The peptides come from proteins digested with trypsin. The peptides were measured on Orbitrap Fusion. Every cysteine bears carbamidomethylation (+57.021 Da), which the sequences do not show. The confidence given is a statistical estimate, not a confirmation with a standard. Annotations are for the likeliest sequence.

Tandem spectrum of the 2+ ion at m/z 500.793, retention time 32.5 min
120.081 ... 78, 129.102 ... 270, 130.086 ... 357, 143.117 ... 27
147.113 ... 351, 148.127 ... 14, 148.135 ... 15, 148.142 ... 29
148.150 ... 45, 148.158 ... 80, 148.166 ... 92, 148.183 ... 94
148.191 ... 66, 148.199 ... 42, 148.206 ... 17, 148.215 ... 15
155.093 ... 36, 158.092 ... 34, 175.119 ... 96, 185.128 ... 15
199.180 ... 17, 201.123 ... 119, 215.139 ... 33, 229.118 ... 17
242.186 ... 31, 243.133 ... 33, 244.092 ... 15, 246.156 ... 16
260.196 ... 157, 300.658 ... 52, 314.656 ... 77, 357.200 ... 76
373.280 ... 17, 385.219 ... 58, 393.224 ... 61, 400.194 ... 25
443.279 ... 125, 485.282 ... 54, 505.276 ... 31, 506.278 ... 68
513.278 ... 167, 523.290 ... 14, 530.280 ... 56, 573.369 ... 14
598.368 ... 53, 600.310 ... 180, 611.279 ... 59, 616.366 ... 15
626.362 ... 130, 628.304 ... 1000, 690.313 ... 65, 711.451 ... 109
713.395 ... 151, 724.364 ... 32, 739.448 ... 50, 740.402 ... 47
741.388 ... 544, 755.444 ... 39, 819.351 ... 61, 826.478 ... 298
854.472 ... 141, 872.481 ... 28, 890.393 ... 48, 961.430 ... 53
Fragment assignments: y1-H2O = 129.102; y1-NH3 = 130.086; y1 = 147.113; a2 = 201.123; int(EL-CO) = 215.139; b2 = 229.118; y2-H2O = 242.186; int(EL) = 243.133; int(NE) = 244.092; y2 = 260.196; b5 2+ = 314.656; y3 = 373.280; b3 = 385.219; int(RNE) = 400.194; y7 2+ = 443.279; int(LRNE) = 513.278; a5 = 600.310; b5-NH3 = 611.279; y5 = 616.366; b5 = 628.304; a6 = 713.395; b6-NH3 = 724.364; b6 = 741.388; y6-NH3 = 755.444; a7 = 826.478; b7 = 854.472
Assignment: DLRNELLK
Confidence: 99%
Modifications: none
Chemical formula: C43H77N13O14
Monoisotopic mass: 999.5713 Da
Share of listed intensity explained: 69%
Backbone bonds with an ion: 6 of 7
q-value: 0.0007
Order not shown by the fragments: N4-E5
Likely co-fragmented peptide: QGLELAAECHFAR/3 at m/z 501.25, with y1 = 175.119; y2 = 246.156; y3 = 393.224; y4 = 530.280; y5 = 690.313; y6 = 819.351; y7 = 890.393; y8 = 961.430